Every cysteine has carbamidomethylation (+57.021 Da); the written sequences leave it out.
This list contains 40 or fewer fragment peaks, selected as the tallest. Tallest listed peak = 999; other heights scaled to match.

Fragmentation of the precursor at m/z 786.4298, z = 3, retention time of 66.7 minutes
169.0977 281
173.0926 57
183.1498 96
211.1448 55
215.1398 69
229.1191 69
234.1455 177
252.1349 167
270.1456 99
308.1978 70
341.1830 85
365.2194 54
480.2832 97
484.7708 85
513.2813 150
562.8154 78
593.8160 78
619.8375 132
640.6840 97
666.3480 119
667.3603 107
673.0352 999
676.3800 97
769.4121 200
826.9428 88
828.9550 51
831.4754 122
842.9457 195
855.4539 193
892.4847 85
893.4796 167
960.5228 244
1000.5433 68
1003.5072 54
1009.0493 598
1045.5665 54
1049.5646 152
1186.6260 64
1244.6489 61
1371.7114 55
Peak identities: y13^2 (769.41)
Potential peptides:
1. FISM(ox)IIVAAIYISSALWWTR 55%
2. PATRSTFGNEEQPVLKASLPSK 10%
3. anything else 35%
Measured neutral mass: 2356.268 Da

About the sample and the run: Biological source: Escherichia coli. Experimental condition: material: groundwater filter biomass (0.2 µm); setting: karstic carbonate rock aquifer groundwater; extract: phenol-chloroform protein extract, in-gel tryptic digest. Digestion of the proteins employed trypsin. The peptide ions were fragmented by HCD; the mass spectrometer was Q Exactive HF.